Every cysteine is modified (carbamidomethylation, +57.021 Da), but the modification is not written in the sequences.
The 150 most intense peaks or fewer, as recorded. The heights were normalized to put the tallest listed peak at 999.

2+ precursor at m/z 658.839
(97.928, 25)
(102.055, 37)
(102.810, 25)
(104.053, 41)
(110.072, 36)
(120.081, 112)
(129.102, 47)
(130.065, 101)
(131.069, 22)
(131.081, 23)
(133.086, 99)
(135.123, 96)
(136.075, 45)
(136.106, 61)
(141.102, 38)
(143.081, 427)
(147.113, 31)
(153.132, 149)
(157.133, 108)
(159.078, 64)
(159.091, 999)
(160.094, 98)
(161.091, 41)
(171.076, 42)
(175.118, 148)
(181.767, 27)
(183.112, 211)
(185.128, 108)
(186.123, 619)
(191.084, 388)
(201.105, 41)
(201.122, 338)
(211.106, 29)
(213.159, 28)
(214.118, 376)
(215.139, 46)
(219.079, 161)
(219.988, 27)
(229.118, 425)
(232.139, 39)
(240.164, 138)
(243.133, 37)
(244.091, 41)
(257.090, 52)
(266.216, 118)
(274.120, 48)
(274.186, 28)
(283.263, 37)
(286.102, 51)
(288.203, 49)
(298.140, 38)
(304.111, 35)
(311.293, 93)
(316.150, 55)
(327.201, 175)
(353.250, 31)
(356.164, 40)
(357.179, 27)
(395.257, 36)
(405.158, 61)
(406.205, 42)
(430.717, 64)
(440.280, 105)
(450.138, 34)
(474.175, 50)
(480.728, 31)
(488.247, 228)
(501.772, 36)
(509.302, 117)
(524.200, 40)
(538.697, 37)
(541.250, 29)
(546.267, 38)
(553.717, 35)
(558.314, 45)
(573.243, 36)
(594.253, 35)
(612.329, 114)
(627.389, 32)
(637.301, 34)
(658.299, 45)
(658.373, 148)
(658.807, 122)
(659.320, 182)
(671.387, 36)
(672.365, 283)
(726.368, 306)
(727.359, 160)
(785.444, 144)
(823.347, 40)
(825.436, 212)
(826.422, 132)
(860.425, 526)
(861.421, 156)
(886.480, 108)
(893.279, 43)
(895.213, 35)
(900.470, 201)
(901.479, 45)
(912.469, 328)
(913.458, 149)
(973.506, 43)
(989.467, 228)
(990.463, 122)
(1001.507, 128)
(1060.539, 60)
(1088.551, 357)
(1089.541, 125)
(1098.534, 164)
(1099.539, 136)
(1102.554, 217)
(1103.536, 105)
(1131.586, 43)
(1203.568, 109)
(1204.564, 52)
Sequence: LDSTDIYNELK[Label:13C(6)] 0.99
Elemental formula: C51[13C]6H91N13O22
Share of listed intensity explained: 22%
Species: Mus musculus
Neutral mass: 1315.663 Da
Fragment assignments:
102.06 → imm(E)
135.12 → y1-18
136.08 → imm(Y)
136.11 → y1-17
153.13 → y1
201.12 → a2
211.11 → b2-18
229.12 → b2
266.22 → y2
286.10 → internal DST-18
298.14 → b3-18
304.11 → internal DST
316.15 → b3
395.26 → y3
509.30 → y4
672.37 → y5
785.44 → y6
900.47 → y7
901.48 → y7 isotope
1001.51 → y8
1088.55 → y9
1203.57 → y10
1204.56 → y10 isotope

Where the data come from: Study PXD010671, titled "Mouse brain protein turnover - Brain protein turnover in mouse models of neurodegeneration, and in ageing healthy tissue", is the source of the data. Species: Mus musculus. Mice fed 13C6-lysine diet for 6-8 days; tissue fractionated, proteins detergent-extracted, SDS-PAGE, 16 gel slices in-gel trypsin digested; nanoLC C18 120 min gradient, Q Exactive Plus DDA HCD; SILAM turnover and label-free quantification in MaxQuant. The sample: medium: heavy lysine (13C6-lysine) diet. Proteins were subjected to digestion with trypsin. Acquired with HCD fragmentation.